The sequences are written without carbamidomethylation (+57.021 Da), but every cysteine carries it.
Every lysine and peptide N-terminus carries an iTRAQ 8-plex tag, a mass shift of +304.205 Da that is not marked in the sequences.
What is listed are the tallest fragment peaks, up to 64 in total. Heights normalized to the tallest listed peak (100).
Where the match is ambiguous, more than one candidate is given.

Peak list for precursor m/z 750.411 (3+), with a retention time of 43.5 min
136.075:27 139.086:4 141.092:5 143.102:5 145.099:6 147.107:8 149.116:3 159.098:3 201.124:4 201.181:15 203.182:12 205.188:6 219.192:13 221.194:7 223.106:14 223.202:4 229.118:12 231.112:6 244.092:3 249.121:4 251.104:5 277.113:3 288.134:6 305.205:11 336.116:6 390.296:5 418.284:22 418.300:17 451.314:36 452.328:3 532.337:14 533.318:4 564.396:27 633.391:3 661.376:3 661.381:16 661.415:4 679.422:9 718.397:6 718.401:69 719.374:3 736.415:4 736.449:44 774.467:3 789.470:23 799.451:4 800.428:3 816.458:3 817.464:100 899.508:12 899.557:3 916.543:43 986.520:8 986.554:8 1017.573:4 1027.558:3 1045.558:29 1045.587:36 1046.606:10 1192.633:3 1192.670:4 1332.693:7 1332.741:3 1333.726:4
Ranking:
1. LNEGVVEFASYGDLK: 0.99
Molecular formula: C88[13C]14H161N23[15N]2O31 | Matched intensity: 70% | Bond coverage: 14 of 14 | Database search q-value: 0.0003 | Protein match: Serine/arginine-rich splicing factor 5 (Srsf5, O35326) | Precursor neutral mass: 2248.211 Da | Order not fixed by the main ion series: none
Fragment matches: {"imm. Y": 136.075, "int. VE-CO": 201.124, "int. SY-CO": 223.106, "int. VE": 229.118, "int. NE": 244.092, "int. SY": 251.104, "int. YGD": 336.116, "a1": 390.296, "b1": 418.300, "y1": 451.314, "b2": 532.337, "y2": 564.396, "a3": 633.391, "b3": 661.381, "y3-H2O": 661.415, "y3": 679.422, "b4": 718.401, "y4": 736.449, "a5": 789.470, "b5-H2O": 799.451, "b5": 817.464, "y5": 899.508, "b6": 916.543, "y6": 986.554, "b7-H2O": 1027.558, "b7": 1045.587, "b8": 1192.633, "b10-H2O": 1332.693}

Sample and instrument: The specimen is from Mus musculus. Sample details: material: cultured fibroblast cells; time: 24 h treatment; medium: DMEM with 10% fetal bovine serum; mixed in run: normal NIH-3T3 and Ras-transformed NIH-3T3 cells treated with vehicle (DMSO), geldanamycin, PU-H71 or pochoxime A. Digested with trypsin. The measurements were made on TripleTOF 5600.